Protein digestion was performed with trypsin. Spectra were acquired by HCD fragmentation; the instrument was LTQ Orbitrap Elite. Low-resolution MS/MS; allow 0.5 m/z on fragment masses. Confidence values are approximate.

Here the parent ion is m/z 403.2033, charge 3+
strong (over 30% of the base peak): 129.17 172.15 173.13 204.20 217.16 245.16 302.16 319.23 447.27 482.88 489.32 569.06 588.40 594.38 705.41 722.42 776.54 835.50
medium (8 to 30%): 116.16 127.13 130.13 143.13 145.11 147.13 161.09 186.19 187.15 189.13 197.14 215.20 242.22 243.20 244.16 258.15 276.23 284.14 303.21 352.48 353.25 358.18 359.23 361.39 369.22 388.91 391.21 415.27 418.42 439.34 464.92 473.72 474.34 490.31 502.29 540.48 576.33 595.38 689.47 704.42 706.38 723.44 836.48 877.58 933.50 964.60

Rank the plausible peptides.
AGDELQFKDGK
Chance of being right: 99%

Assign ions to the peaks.
y1+ at 147.13; y2+ at 204.20; y3+ at 319.23; y4+ at 447.27; y5+ at 594.38; y6+ at 722.42; y7+ at 835.50; y7++ at 418.42; y8+ at 964.60; y8++ at 482.88; y9++ at 540.48; y10++ at 569.06; b3+ at 244.16; y2-H2O+ at 186.19; y3-NH3+ at 302.16; y6-H2O+ at 704.42; b2+ or y1-H2O+ at 129.17; y5+ isotope at 595.38; y6+ isotope at 723.44; y7+ isotope at 836.48

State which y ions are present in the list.
y1, y2, y3, y4, y5, y6, y7, y8, y9 and y10.

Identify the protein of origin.
Signal peptidase I (Ccel_2462, B8I626, Ruminiclostridium cellulolyticum), residues 114 to 124.

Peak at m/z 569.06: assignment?
At m/z 569.06: y10++, corresponding to the last 10 residues (GDELQFKDGK), charge 2+.

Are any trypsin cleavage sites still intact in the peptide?
Yes, 1; the enzyme did not cut after K8.